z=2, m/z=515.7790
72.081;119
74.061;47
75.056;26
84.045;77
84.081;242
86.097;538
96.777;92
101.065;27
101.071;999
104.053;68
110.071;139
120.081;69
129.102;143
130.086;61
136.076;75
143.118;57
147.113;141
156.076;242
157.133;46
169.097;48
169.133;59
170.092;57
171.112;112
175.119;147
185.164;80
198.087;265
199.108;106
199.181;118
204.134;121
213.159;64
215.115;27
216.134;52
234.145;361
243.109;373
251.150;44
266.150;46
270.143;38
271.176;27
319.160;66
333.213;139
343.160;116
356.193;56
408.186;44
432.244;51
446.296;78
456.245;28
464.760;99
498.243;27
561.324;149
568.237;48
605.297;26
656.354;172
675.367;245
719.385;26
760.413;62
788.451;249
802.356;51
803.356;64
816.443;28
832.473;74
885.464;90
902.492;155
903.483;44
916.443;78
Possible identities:
#1 (cam)-ANLNDLVSK | 85%
#2 something else | 15%
PTMs: carbamidomethylation on the N-terminus; Formula: C43H75N13O16; Monoisotopic mass: 1029.5455 Da; Explained intensity: 60%; Cleavages seen: 8 of 8; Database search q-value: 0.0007; Precursor neutral mass: 1029.543 Da; Order taken from the database: none
Annotation: {"y1": 147.113, "y2": 234.145, "y3": 333.213, "y4": 446.296, "y5": 561.324, "y6": 675.367, "y7": 788.451, "y8": 902.492, "b2": 243.109, "b3": 356.193, "y1-H2O": 129.102, "y1-NH3": 130.086, "y2-H2O": 216.134, "y8-NH3": 885.464, "b5-NH3": 568.237, "a1": 101.071, "a2": 215.115, "internal LV-CO": 185.164, "internal LV": 213.159, "internal LND": 343.160, "internal LNDL": 456.245, "Imm-V": 72.081, "Imm-K-NH3": 84.081, "Imm-L/I": 86.097}

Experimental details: Proteins were digested with trypsin. Mass spectrometer: Q Exactive. Fragmentation method: HCD.